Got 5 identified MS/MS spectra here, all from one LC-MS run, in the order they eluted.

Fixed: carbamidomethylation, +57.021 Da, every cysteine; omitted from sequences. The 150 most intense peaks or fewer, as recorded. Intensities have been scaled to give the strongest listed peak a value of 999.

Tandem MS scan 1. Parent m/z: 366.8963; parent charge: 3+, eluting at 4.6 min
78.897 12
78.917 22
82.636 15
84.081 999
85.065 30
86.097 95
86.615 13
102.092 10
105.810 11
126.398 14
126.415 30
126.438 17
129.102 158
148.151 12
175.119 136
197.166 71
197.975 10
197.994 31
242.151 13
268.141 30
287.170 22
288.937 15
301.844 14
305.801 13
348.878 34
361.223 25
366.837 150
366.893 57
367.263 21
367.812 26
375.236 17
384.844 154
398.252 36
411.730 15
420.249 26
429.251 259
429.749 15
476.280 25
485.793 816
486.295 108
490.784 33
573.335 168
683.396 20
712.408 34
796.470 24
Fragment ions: 175.119 y1 | 375.236 y3 | 476.280 y4 | 573.335 y5 | 287.170 y5++ | 429.251 y7++ | 485.793 y8++ | 712.408 y6-NH3 | 420.249 y7-H2O++ | 361.223 p-NH3+++ | 366.893 p+++ | 242.151 internal LQ | 398.252 internal LQR | 84.081 Imm-K-NH3 | 86.097 Imm-L/I | 429.749 y7++ iso1 | 486.295 y8++ iso1
Sequence: KLQRPTSLR
Certainty: almost certain
Cleavages seen: 6 of 8
Organism: Sordaria macrospora
Precursor neutral mass: 1097.667 Da

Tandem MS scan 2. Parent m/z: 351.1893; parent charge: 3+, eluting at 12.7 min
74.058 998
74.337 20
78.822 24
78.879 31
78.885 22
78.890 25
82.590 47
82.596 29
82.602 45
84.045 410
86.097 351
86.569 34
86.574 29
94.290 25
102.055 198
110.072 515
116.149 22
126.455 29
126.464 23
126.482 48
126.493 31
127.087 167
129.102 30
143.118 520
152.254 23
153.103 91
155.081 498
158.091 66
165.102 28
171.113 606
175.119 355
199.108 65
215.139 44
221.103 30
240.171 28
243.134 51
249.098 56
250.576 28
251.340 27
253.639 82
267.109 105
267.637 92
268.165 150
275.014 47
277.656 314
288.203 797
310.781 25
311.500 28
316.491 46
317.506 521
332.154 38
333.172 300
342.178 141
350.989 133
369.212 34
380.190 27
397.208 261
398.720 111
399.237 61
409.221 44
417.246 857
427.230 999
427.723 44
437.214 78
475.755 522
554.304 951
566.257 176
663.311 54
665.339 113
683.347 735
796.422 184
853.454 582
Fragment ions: 175.119 y1 | 288.203 y2 | 417.246 y3 | 554.304 y4 | 277.656 y4++ | 683.347 y5 | 342.178 y5++ | 398.720 y6++ | 853.454 y7 | 427.230 y7++ | 475.755 y8++ | 317.506 y8+++ | 199.108 b2 | 369.212 b4 | 158.091 y1-NH3 | 399.237 y3-H2O | 665.339 y5-H2O | 333.172 y5-H2O++ | 171.113 a2 | 127.087 internal PG-CO | 155.081 internal PG | 215.139 internal LE-CO | 243.134 internal LE | 249.098 internal EH-H2O | 267.109 internal EH | 268.165 internal PGL | 380.190 internal LEH | 397.208 internal PGLE | 437.214 internal GLEH | 663.311 internal PGLEHE | 84.045 Imm-E-H2O | 86.097 Imm-L/I | 102.055 Imm-E | 110.072 Imm-H
Sequence: TPGLEHEIR
Certainty: almost certain
Cleavages seen: 8 of 8
Organism: Sordaria macrospora
Precursor neutral mass: 1050.546 Da

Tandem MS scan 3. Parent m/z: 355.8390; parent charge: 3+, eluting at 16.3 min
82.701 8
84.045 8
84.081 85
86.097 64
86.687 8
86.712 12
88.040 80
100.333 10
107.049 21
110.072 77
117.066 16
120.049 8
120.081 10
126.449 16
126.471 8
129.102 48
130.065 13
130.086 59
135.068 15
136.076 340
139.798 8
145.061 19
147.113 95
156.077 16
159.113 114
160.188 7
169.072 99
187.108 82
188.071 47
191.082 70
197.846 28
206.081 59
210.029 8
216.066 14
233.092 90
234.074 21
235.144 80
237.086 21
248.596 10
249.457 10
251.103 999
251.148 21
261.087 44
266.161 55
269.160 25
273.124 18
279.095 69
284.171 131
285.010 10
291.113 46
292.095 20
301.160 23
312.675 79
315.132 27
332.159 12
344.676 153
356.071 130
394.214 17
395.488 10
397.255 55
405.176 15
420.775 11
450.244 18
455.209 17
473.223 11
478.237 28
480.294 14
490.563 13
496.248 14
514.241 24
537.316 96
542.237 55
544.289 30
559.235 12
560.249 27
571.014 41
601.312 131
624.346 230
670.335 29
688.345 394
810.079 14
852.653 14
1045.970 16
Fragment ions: 147.113 y1 | 284.171 y2 | 397.255 y3 | 544.289 y4 | 601.312 y5 | 301.160 y5++ | 688.345 y6 | 344.676 y6++ | 394.214 y7++ | 279.095 b2 | 129.102 y1-H2O | 130.086 y1-NH3 | 266.161 y2-H2O | 480.294 y4-CH4SO | 537.316 y5-CH4SO | 269.160 y5-CH4SO++ | 624.346 y6-CH4SO | 670.335 y6-H2O | 312.675 y6-CH4SO++ | 261.087 b2-H2O | 88.040 a1 | 251.103 a2 | 117.066 internal SG-CO | 145.061 internal SG | 159.113 internal VS-CO | 187.108 internal VS | 251.148 internal IH | 292.095 internal SGM(ox) | 455.209 internal GM(ox)IH | 84.081 Imm-K-NH3 | 86.097 Imm-L/I | 110.072 Imm-H | 136.076 Imm-Y
Sequence: DYVSGM(ox)IHK
Certainty: almost certain
Cleavages seen: 7 of 8
Organism: Sordaria macrospora
Precursor neutral mass: 1064.495 Da

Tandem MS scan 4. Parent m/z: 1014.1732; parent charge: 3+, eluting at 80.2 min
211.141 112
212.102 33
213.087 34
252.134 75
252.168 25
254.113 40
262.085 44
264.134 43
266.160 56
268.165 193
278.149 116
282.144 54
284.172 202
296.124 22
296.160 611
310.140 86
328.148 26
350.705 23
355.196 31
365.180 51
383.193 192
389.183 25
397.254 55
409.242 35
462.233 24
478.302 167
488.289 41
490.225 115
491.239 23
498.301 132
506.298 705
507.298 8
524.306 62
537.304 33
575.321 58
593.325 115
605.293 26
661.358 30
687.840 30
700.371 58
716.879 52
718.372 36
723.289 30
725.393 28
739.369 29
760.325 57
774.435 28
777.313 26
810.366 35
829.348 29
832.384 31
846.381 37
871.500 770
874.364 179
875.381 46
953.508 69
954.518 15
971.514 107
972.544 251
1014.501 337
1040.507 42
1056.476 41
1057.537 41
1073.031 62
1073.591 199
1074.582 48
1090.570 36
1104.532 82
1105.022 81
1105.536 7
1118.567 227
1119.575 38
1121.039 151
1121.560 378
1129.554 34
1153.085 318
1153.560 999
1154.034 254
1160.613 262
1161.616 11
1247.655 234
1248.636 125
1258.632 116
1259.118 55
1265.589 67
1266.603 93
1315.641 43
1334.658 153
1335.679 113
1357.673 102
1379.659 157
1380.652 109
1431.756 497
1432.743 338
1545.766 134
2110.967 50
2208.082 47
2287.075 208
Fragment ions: 284.172 y2 | 397.254 y3 | 498.301 y4 | 661.358 y5 | 774.435 y6 | 871.500 y7 | 972.544 y8 | 1073.591 y9 | 537.304 y9++ | 1160.613 y10 | 1247.655 y11 | 1431.756 y13 | 1545.766 y14 | 2110.967 y19 | 2208.082 y20 | 1104.532 y20++ | 1153.085 y21++ | 328.148 b3 | 266.160 y2-H2O | 2287.075 y21-H2O | 213.087 b2-H2O | 310.140 b3-H2O | 605.293 b6-H2O | 718.372 b7-H2O | 264.134 internal SPP-H2O | 278.149 internal PPT-H2O | 282.144 internal SPP | 296.160 internal PPT | 383.193 internal SPPT | 409.242 internal PTPL | 506.298 internal PPTPL | 725.393 internal PLYTLH | 507.298 internal PPTPL iso1 | 1161.616 y10 iso1
Sequence: (ac)-TSPPTPLPPPSSFM(ox)NPSSSTTPLYTLHK
Certainty: almost certain
Cleavages seen: 16 of 27
Organism: Sordaria macrospora
Precursor neutral mass: 3039.498 Da

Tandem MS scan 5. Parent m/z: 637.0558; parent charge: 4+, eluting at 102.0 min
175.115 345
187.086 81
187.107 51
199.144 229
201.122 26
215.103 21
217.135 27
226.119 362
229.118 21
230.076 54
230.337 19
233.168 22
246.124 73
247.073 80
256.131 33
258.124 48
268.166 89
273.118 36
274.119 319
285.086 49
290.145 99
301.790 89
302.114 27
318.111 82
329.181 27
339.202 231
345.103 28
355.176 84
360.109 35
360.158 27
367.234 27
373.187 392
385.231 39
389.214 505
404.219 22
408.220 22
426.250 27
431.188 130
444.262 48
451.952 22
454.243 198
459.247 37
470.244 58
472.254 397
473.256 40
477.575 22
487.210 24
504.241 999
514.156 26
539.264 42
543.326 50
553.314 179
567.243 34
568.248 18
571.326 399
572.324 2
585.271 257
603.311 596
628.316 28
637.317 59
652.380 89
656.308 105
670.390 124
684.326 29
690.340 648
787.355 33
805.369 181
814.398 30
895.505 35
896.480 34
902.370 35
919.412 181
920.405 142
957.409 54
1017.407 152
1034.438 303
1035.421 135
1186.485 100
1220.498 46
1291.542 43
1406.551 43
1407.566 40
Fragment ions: 290.145 y2 | 389.214 y3 | 504.241 y4 | 603.311 y5 | 690.340 y6 | 805.369 y7 | 919.412 y8 | 1034.438 y9 | 1291.542 y11 | 199.144 b2 | 472.254 b4 | 571.326 b5 | 670.390 b6 | 895.505 b8 | 273.118 y2-NH3 | 487.210 y4-NH3 | 787.355 y7-H2O | 1017.407 y9-NH3 | 268.166 b3-H2O | 454.243 b4-H2O | 553.314 b5-H2O | 652.380 b6-H2O | 444.262 a4 | 543.326 a5 | 187.107 internal VS | 215.103 internal VD | 226.119 internal PQ | 230.076 internal DN | 246.124 internal SW-CO | 247.073 internal MD | 258.124 internal AW | 274.119 internal SW | 302.114 internal WD | 318.111 internal MDA | 339.202 internal PQL | 345.103 internal DND | 355.176 internal VSW-H2O | 360.158 internal LMD | 373.187 internal VSW | 470.244 internal PQLM | 585.271 internal PQLMD | 656.308 internal PQLMDA | 473.256 b4 iso1 | 572.324 b5 iso1
Sequence: VVSWVVPQLMDAWDNDSVDVDR
Certainty: almost certain
Cleavages seen: 14 of 21
Organism: Sordaria macrospora
Precursor neutral mass: 2544.194 Da

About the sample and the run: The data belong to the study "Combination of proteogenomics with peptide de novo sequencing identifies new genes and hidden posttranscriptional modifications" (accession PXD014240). The sample originates from Sordaria macrospora. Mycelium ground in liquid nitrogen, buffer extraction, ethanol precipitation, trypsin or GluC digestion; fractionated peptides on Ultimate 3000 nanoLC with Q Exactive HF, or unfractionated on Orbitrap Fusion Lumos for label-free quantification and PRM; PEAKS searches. Sample details: strain: R19027 (wild type); genotype: wild type; genome: PRJNA391581; material: mycelium; time: 7 days; medium: BMM liquid medium; method: trypsin digestion, pH 8. Proteolysis: trypsin.